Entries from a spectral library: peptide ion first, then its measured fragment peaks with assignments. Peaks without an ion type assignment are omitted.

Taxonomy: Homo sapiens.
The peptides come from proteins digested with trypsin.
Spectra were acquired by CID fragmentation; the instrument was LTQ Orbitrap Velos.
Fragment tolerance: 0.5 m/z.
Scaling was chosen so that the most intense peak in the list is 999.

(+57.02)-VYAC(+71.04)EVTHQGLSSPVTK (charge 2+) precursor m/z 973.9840
292.04 145 a2
320.11 158 b2
391.13 256 b3
444.26 409 y4
531.33 202 y5
565.25 142 b4
608.85 184 b10^2
618.35 347 y6
694.31 205 b5
731.48 92 y7
779.08 290 y14^2
788.48 632 y8
789.53 152 y8 isotope
793.38 191 b6
814.65 528 y15^2
876.39 124 b7-H2O
894.38 103 b7
896.13 440 y16^2
898.50 97 y9-H2O
899.50 287 y9-NH3
916.50 387 y9
917.53 115 y9 isotope
965.19 171 precursor-H2O^2
1013.46 225 b8-H2O
1031.41 168 b8
1035.65 81 y10-H2O
1053.55 643 y10
1054.58 224 y10 isotope
1154.62 999 y11
1155.62 422 y11 isotope
1159.49 533 b9
1160.50 208 b9 isotope
1216.53 190 b10
1217.56 102 b10 isotope
1253.68 475 y12
1254.77 232 y12 isotope
1301.64 90 a11
1329.64 578 b11
1330.63 262 b11 isotope
1382.82 357 y13
1383.71 143 y13 isotope
1398.73 285 b12-H2O
1416.61 220 b12
1417.72 110 b12 isotope
1485.65 447 b13-H2O
1486.74 265 b13-H2O isotope
1503.67 267 b13
1504.74 144 b13 isotope
1556.73 386 y14
1557.80 242 y14 isotope
1627.78 377 y15
1628.80 202 y15 isotope
1699.81 294 b15
1700.75 171 b15 isotope
ID confidence: 0.85

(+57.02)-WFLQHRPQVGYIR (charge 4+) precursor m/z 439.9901
216.05 65 a1
288.19 44 y2
416.69 56 y7^2
451.29 93 y3
452.29 19 y3 isotope
456.42 141 y11^3
494.96 95 y8^2
505.53 999 y12^3
508.32 174 y4
509.34 45 y4 isotope
563.44 224 y9^2
575.99 207 b8^2
625.51 41 b9^2
627.60 50 y10^2
654.11 54 b10^2
757.65 46 y12^2
ID confidence: 0.90

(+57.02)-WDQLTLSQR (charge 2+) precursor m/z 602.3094
216.03 179 a1
303.17 137 y2
331.14 48 a2
359.14 378 b2
360.14 48 b2 isotope
390.22 706 y3
391.22 68 y3 isotope
487.13 576 b3
488.07 95 b3 isotope
503.32 443 y4
504.29 69 y4 isotope
582.28 61 b4-H2O
593.24 403 precursor-H2O^2
683.38 212 b5-H2O
701.39 129 b5
717.44 595 y6
718.49 109 y6 isotope
796.34 236 b6-H2O
827.49 73 y7-H2O
828.48 90 y7-NH3
845.52 999 y7
846.51 243 y7 isotope
960.55 309 y8
961.61 87 y8 isotope
ID confidence: 0.90